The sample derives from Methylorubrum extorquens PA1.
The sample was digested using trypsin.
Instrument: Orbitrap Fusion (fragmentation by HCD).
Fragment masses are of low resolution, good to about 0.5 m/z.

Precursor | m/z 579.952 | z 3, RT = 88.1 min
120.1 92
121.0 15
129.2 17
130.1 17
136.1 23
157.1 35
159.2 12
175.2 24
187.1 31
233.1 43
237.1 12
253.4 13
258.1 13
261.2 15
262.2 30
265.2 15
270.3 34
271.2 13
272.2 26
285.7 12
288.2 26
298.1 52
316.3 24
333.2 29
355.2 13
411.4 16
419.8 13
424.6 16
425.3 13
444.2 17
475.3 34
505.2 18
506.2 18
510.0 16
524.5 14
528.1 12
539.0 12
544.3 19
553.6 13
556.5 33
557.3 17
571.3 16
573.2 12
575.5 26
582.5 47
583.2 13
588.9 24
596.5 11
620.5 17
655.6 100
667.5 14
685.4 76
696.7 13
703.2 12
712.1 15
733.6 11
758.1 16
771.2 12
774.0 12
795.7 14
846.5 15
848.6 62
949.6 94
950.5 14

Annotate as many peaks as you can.
175.2 -> y(1) +R, 425.3 -> y(3) +LH, 556.5 -> y(4) +M, 685.4 -> y(5) +E, 848.6 -> y(6) +Y, 949.6 -> y(7) +T, 553.6 -> y(9) 2+ +GV, 655.6 -> y(11) 2+ +FG, 712.1 -> y(12) 2+ +L, 316.3 -> b(2) +EW, 667.5 -> y(5)-H2O, 411.4 -> b(3)-H2O, 288.2 -> a(2), 157.1 -> y(2) 2+ or y(1)-H2O, 475.3 -> y(7) 2+ or y(12) 3+, 120.1 -> Imm-F, 136.1 -> Imm-Y, 159.2 -> Imm-W, 950.5 -> y(7) M+1

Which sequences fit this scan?
EWLFGGVTYEMLHR - 0.99

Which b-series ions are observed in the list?
b2.

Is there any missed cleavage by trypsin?
Missed cleavages: none.

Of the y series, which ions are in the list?
y1, y3, y4, y5, y6, y7, y9, y11 and y12.